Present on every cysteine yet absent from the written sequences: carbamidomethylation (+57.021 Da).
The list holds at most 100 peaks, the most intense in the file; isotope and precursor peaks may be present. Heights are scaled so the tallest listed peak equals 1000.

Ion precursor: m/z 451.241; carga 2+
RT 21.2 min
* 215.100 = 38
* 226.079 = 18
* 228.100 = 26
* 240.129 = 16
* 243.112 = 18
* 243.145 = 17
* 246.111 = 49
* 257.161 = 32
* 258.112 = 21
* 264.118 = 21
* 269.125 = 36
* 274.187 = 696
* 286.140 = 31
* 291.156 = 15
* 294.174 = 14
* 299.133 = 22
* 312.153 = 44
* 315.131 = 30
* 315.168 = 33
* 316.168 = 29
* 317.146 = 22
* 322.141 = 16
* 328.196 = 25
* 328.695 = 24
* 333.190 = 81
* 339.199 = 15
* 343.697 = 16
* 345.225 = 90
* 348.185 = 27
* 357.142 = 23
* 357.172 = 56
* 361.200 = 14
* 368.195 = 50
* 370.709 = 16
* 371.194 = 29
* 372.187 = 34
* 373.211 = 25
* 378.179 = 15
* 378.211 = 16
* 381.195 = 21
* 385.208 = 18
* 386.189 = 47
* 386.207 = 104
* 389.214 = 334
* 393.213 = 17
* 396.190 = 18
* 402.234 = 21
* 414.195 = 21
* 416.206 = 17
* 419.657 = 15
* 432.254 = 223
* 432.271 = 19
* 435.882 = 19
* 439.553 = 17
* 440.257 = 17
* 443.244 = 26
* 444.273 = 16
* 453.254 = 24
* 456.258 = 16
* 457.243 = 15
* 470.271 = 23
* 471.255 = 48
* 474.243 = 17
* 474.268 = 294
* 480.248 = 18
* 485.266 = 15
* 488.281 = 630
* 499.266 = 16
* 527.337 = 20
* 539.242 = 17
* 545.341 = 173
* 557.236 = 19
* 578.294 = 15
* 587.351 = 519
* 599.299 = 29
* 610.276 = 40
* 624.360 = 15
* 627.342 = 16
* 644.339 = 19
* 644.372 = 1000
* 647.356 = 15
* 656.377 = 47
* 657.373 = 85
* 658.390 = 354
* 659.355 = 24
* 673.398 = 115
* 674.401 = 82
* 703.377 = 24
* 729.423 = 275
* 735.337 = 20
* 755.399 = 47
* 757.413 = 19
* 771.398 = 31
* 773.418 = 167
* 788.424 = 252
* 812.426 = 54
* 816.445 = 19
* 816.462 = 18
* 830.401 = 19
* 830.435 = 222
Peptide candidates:
1) AGEGVVDVR, very high, 99%
Modifications: none
Calculated mass: 900.4665 Da
Explained intensity: 53%
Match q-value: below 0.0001
Species: Caulobacter vibrioides
Stretches of unproven order: V8-R9
Assigned peaks: 257.161: y2-NH3; 258.112: b3; 274.187: y2; 286.140: internal-EGV; 294.174: y5++; 315.131: b4; 371.194: internal-GVVD; 372.187: y3-NH3; 378.211: y7-H2O++; 385.208: internal-EGVV; 389.214: y3; 396.190: b5-H2O; 414.195: b5; 470.271: y4-H2O; 471.255: y4-NH3; 488.281: y4; 587.351: y5; 610.276: b7-H2O; 627.342: y6-NH3; 644.372: y6; 755.399: y7-H2O; 773.418: y7; 812.426: y8-H2O; 830.435: y8

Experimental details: Organism(s): Caulobacter vibrioides NA1000. Sample conditions: strain: NA1000; material: whole cells. Proteolysis: trypsin. Instrument used: timsTOF Pro.